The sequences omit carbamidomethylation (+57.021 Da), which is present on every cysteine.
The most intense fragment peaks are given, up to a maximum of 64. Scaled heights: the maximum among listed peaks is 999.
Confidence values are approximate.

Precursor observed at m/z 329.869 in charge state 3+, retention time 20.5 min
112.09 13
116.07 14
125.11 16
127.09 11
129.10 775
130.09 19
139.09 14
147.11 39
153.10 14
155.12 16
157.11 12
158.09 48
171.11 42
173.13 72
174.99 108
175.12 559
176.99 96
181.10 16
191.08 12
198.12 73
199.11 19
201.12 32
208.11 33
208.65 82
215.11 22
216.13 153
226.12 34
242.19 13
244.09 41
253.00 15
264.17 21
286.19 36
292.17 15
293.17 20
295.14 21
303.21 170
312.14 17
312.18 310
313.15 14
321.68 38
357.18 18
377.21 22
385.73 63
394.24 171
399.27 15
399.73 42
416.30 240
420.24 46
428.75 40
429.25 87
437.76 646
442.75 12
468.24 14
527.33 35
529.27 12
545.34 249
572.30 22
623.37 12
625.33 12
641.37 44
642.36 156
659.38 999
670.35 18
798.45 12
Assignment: LSKNELKR
Confidence: confident, 99%
Modified residues: none
Elemental formula: C42H78N14O13
Monoisotopic mass: 986.5873 Da
Bonds covered: 7 of 7
Residues the ladder does not order: none
Annotated peaks: 112.09 (imm. R-NH3) | 157.11 (y1-H2O) | 158.09 (y1-NH3) | 173.13 (a2) | 175.12 (y1) | 198.12 (internal SK-H2O) | 201.12 (b2) | 208.65 (y3^2) | 216.13 (internal SK) | 242.19 (internal LK) | 244.09 (internal NE) | 264.17 (y4-H2O^2) | 286.19 (y2-NH3) | 292.17 (y7^3) | 303.21 (y2) | 321.68 (y5-NH3^2) | 357.18 (internal NEL) | 385.73 (y6-NH3^2) | 394.24 (y6^2) | 399.27 (y3-NH3) | 416.30 (y3) | 428.75 (y7-H2O^2) | 429.25 (y7-NH3^2) | 437.76 (y7^2) | 527.33 (y4-H2O) | 545.34 (y4) | 572.30 (b5) | 641.37 (y5-H2O) | 642.36 (y5-NH3) | 659.38 (y5)

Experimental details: Material from Homo sapiens was analysed. Proteins were digested with trypsin. Dissociation method: HCD.